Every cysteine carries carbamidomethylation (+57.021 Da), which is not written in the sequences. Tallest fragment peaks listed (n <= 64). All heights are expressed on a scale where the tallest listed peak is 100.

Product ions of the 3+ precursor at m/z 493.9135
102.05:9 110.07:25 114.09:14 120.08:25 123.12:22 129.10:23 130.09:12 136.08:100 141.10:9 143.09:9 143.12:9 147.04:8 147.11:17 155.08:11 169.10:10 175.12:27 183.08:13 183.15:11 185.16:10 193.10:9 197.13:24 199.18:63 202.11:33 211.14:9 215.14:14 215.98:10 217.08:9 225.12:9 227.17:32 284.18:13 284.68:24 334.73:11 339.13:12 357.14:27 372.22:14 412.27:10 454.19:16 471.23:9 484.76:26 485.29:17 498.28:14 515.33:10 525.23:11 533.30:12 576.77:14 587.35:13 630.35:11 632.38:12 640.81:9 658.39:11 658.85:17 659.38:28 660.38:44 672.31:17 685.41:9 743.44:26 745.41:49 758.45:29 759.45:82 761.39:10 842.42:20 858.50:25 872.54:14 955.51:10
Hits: {"[Delta:H(2)C(2)]-ESNPALGIDCLHK": "30%"}
Measured neutral mass: 1478.719 Da
Fragment matches:
- 102.05: E immonium
- 110.07: H immonium
- 129.10: y1-H2O+
- 130.09: y1-NH3+
- 147.11: y1+
- 339.13: b3-H2O+
- 357.14: b3+
- 454.19: b4+
- 525.23: b5+
- 672.31: y5+
- 842.42: y7+
- 955.51: y8+

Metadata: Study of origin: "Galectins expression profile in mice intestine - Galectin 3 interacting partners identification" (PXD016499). This sample is of Mus musculus origin. Experimental condition: strain: C57BL/6; material: jejunum enterocytes. Digestion was done with trypsin. The fragmentation method was HCD.